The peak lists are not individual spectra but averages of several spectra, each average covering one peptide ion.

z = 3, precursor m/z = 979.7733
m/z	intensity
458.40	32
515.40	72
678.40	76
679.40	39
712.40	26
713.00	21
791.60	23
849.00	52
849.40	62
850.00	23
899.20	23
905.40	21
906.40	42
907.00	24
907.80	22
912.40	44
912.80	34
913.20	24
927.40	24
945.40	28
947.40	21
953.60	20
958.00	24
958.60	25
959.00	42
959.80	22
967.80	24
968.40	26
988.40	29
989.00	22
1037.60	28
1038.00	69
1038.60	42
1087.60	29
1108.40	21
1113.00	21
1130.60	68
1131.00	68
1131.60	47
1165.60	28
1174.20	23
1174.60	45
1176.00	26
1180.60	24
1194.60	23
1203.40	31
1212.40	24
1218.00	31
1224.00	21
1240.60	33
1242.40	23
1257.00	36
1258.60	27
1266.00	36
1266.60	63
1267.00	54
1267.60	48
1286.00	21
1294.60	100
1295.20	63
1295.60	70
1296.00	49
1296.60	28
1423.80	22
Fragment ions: 458.40: y(4), 515.40: y(5) +G, 791.60: y(7) +LY, 905.40: y(8) +N, 1180.60: y(11) +STS, 1423.80: y(13) +KD, 712.40: y(13)^2, 849.40: y(16)^2 +TGD, 906.40: y(17)^2 +D, 988.40: y(18)^2 +Y, 1037.60: y(19)^2 +V, 1174.20: y(22)^2 +SSV, 1218.00: y(23)^2 +S, 1266.00: y(24)^2 +P, 1294.60: y(25)^2 +G, 912.80: y(26)^3 +M[+15.9949], 1212.40: b(23)^2, 1240.60: b(24)^2 +G, 678.40: y(6) or b(7), 1130.60: y(21)^2 or b(22)^2
Match: SDM[+15.9949]GPSSSVVYDTGDKDSTSNLYGPSVR, 0.99
Modified residues: oxidation on M3
Share of listed intensity explained: 35%
Bond coverage: 15 of 27
Residues the ladder does not order: S1-D2, S7-V9, T13-D15, K16-D17, S18-S20, L22-Y23, P25-R28

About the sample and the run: Species of origin: Danio rerio. Precursors were fragmented using CID. The fragment scans are low resolution (about ±0.5 m/z).